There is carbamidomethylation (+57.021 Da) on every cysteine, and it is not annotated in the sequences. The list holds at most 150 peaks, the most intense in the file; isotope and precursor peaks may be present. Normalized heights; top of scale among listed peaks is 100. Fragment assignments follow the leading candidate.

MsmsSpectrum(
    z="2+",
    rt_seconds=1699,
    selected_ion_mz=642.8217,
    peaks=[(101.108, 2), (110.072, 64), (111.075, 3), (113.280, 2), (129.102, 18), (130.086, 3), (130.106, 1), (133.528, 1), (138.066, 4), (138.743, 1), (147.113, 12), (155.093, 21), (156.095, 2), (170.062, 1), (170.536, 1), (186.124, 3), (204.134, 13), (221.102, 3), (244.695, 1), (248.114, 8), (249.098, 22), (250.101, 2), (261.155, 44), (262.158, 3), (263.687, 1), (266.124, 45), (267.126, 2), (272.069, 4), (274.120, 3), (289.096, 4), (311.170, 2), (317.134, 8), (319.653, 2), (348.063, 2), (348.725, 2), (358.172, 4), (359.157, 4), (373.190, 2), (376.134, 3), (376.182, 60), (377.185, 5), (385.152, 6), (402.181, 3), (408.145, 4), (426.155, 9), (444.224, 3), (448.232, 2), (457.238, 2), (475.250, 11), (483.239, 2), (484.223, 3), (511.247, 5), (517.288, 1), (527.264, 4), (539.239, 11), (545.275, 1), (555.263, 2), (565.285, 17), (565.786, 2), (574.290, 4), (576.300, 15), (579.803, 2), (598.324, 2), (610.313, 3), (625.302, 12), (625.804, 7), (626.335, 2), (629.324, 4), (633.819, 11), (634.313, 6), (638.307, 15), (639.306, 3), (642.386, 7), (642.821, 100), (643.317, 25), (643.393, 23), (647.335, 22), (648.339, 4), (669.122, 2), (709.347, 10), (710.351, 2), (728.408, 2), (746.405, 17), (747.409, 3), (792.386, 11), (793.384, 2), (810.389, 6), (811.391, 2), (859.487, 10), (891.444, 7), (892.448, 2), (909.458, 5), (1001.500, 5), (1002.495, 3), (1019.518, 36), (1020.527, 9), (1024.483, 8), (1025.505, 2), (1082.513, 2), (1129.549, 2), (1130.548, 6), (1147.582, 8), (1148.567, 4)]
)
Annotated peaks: 147.113 = y1 +K; 204.134 = y2 +G; 261.155 = y3 +G; 376.182 = y4 +N[Deamidated]; 475.250 = y5 +V; 576.300 = y6 +T; 647.335 = y7 +A; 746.405 = y8 +V; 859.487 = y9 +I; 1019.518 = y10 +C; 1147.582 = y11 +Q; 574.290 = y11^2+; 266.124 = b2 +HQ; 426.155 = b3 +C; 539.239 = b4 +I; 638.307 = b5 +V; 709.347 = b6 +A; 810.389 = b7 +T; 909.458 = b8 +V; 1024.483 = b9 +N[Deamidated]; 129.102 = y1-H2O; 130.086 = y1-NH3; 186.124 = y2-H2O; 358.172 = y4-H2O; 359.157 = y4-NH3; 629.324 = y7-H2O; 1001.500 = y10-H2O; 1130.548 = y11-NH3; 565.285 = y11-H2O^2+; 248.114 = b2-H2O; 249.098 = b2-NH3; 408.145 = b3-H2O; 792.386 = b7-H2O; 891.444 = b8-H2O; 511.247 = a4; 610.313 = a5; 633.819 = parent-H2O^2+; 634.313 = parent-NH3^2+; 642.821 = parent^2+; 274.120 = internal-CI; 289.096 = internal-QC; 373.190 = internal-CIV; 402.181 = internal-QCI; 444.224 = internal-CIVA; 101.108 = imm(K); 110.072 = imm(H); 111.075 = imm(H) isotope; 130.106 = y1-H2O isotope; 250.101 = b2-NH3 isotope; 262.158 = y3 isotope; 267.126 = b2 isotope; 377.185 = y4 isotope; 565.786 = y11-H2O^2+ isotope; 639.306 = b5 isotope; 643.317 = parent^2+ isotope; 648.339 = y7 isotope; 710.351 = b6 isotope; 747.409 = y8 isotope; 793.384 = b7-H2O isotope; 811.391 = b7 isotope; 892.448 = b8-H2O isotope; 1002.495 = y10-H2O isotope; 1020.527 = y10 isotope
Sequences that fit:
* HQCIVATVN[Deamidated]GGK (99%)
Mass error: -0.3 ppm
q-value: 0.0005
Organism: Marchantia polymorpha
Neutral mass: 1283.629 Da

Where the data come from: The sample originates from Marchantia polymorpha. Thalli with rhizoids ground, urea/DTT extraction, chloroform-methanol precipitation, trypsin digest; pooled library SCX StageTip fractionation; EASY-nLC 1200 C18 nanoLC, Q Exactive Plus, data-dependent Top15 HCD. Sample conditions: run type: fraction series; material: thallus with rhizoids; pooled conditions: Tak-1, Tak-2, Mpfer-1, Mpmri-1; extract: strong cation exchange fractionation; fraction: SCX fraction 8. Digestion enzyme: trypsin. The spectra come from Q Exactive Plus, and fragmentation was by HCD.